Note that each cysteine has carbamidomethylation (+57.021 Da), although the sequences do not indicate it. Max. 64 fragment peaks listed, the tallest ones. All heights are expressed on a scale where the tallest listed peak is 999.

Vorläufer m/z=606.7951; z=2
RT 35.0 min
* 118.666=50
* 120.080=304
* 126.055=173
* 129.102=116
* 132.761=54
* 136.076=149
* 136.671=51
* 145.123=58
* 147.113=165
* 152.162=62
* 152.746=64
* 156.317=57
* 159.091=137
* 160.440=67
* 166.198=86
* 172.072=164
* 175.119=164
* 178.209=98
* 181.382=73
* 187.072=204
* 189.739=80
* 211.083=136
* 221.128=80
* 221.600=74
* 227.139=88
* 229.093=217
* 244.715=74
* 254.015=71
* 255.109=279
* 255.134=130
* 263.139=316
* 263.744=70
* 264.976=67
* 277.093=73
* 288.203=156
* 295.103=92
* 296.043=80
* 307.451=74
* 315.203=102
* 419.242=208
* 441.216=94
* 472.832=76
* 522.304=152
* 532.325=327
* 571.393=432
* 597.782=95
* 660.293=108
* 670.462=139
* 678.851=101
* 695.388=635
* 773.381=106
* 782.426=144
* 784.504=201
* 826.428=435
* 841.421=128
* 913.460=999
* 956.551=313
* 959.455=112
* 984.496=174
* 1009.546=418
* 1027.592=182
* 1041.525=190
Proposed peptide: GNGASMYIRPF
Match probability: 0.99
Mods: none
Explained intensity: 41%
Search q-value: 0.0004
Organism: Flavobacterium johnsoniae
Measured neutral mass: 1211.576 Da
Termini: one end was not made by the enzyme
Order not shown by the fragments: G1-N2, P10-F11
Marked peaks: 263.139 [y2] | 419.242 [y3] | 532.325 [y4] | 695.388 [y5] | 826.428 [y6] | 913.460 [y7] | 984.496 [y8] | 1041.525 [y9] | 172.072 [b2] | 229.093 [b3] | 211.083 [b3-H2O] | 120.080 [Imm-F] | 136.076 [Imm-Y]

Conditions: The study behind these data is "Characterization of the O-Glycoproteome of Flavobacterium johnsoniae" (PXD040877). Organism of origin: Flavobacterium johnsoniae UW101. The sample: strain: UW101; extract: SDS-PAGE gel bands, trypsin digest. enzyme=trypsin. Spectra from Orbitrap Fusion Lumos.